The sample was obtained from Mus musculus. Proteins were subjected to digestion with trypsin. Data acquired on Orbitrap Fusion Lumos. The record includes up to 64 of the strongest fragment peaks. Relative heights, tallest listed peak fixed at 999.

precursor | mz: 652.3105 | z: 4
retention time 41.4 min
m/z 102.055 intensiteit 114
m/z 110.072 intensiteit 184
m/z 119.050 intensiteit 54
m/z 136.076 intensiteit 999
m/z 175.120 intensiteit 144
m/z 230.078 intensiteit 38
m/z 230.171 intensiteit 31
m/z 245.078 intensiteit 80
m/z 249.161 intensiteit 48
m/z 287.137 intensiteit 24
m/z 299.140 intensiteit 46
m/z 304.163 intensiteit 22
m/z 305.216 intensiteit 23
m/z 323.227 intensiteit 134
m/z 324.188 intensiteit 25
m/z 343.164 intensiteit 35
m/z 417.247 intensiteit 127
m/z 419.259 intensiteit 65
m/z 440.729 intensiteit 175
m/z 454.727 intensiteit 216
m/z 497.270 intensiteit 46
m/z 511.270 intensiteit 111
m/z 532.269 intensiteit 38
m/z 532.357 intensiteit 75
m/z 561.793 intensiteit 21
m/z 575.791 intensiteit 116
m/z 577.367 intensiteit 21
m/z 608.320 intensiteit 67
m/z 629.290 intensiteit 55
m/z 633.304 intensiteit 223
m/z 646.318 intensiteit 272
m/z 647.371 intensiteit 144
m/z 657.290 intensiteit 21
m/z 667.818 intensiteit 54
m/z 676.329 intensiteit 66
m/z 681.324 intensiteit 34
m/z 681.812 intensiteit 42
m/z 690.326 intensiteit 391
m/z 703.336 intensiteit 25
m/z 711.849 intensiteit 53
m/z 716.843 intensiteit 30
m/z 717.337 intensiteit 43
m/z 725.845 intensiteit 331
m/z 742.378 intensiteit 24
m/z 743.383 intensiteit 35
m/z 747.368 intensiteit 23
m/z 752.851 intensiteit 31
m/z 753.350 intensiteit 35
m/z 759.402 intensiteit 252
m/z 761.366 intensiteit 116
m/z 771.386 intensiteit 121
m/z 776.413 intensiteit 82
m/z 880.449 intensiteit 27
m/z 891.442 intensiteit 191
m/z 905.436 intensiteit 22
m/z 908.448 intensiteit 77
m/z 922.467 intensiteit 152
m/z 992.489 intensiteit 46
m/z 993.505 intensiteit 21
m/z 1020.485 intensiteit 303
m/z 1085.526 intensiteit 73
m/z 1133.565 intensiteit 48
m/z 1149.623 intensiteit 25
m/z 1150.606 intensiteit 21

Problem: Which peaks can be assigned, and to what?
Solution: 175.120 = y1, 304.163 = y2, 417.247 = y3, 646.318 = y5, 759.402 = y6, 922.467 = y7, 1085.526 = y8, 608.320 = b3, 771.386 = b4, 908.448 = b5, 454.727 = b5(2+), 511.270 = b6(2+), 575.791 = b7(2+), 633.304 = b8(2+), 690.326 = b9(2+), 725.845 = b10(2+), 761.366 = b11(2+), 287.137 = y2-NH3, 629.290 = y5-NH3, 742.378 = y6-NH3, 905.436 = y7-NH3, 681.324 = b9-H2O(2+), 681.812 = b9-NH3(2+), 716.843 = b10-H2O(2+), 717.337 = b10-NH3(2+), 752.851 = b11-NH3(2+), 880.449 = a5, 230.078 = int. DN, 245.078 = int. ED, 343.164 = int. LND, 102.055 = immonium E, 110.072 = immonium H, 136.076 = immonium Y, 305.216 = whole tag, 753.350 = b11-NH3(2+)+i

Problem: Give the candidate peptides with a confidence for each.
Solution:
  (+304.21)-SSEYHLEDNAAYYLNDLER: 90%

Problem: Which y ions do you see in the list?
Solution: y1, y2, y3, y5, y6, y7 and y8.